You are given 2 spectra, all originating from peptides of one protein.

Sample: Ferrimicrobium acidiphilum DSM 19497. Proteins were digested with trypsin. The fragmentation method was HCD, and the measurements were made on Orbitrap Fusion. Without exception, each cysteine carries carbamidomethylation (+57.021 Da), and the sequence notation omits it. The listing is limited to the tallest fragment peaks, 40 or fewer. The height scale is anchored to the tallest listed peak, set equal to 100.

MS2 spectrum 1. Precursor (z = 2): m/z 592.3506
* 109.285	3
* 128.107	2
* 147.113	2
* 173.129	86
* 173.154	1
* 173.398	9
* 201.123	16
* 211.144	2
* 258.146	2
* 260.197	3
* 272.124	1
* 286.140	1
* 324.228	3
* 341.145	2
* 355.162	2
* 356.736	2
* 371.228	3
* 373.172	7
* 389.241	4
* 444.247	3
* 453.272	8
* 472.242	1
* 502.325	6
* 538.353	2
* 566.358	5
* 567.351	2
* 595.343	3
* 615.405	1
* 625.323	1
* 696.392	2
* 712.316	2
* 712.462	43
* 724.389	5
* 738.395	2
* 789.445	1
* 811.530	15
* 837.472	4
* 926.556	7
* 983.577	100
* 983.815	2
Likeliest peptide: SIGDVPLLELK (confidence 99%)
Peak annotations: 147.113 y1, 173.129 a2, 201.123 b2, 211.144 PL internal, 258.146 b3, 260.197 y2, 272.124 GDV internal, 286.140 IGD internal, 324.228 PLL internal, 355.162 b4-H2O, 356.736 y6++, 371.228 y3-H2O, 373.172 b4, 389.241 y3, 444.247 a5, 453.272 PLLE internal, 472.242 b5, 502.325 y4, 566.358 PLLEL internal, 615.405 y5, 712.462 y6, 811.530 y7, 926.556 y8, 983.577 y9

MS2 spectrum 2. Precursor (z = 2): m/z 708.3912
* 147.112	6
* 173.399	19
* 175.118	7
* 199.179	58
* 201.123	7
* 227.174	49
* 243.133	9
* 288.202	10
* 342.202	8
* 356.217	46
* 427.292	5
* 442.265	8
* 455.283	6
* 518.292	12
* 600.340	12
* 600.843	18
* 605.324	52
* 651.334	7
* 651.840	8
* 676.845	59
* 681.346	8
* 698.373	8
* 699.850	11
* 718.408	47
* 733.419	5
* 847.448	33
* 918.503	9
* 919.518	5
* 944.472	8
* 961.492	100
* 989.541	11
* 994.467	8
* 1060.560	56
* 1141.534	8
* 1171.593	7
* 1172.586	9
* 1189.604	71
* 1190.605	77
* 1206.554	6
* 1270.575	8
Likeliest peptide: LLEVNELSTEIR (confidence 99%)
Peak annotations: 175.118 y1, 199.179 a2, 201.123 LS internal, 227.174 b2, 243.133 LE internal, 288.202 y2, 342.202 LEV internal, 356.217 b3, 427.292 a4, 455.283 b4, 518.292 y4, 605.324 y5, 651.840 y11++, 681.346 b6-NH3, 698.373 b6, 718.408 y6, 847.448 y7, 944.472 y8-NH3, 961.492 y8, 1060.560 y9, 1171.593 y10-H2O, 1172.586 y10-NH3, 1189.604 y10, 1190.605 y10 isotope

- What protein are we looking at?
  Glutathione import ATP-binding protein GsiA (gsiA1, A0A0D8FYT6).

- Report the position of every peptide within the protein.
  LLEVNELSTEIR (4-15), SIGDVPLLELK (338-348).

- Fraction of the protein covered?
  23 of 682 residues, which is 3%.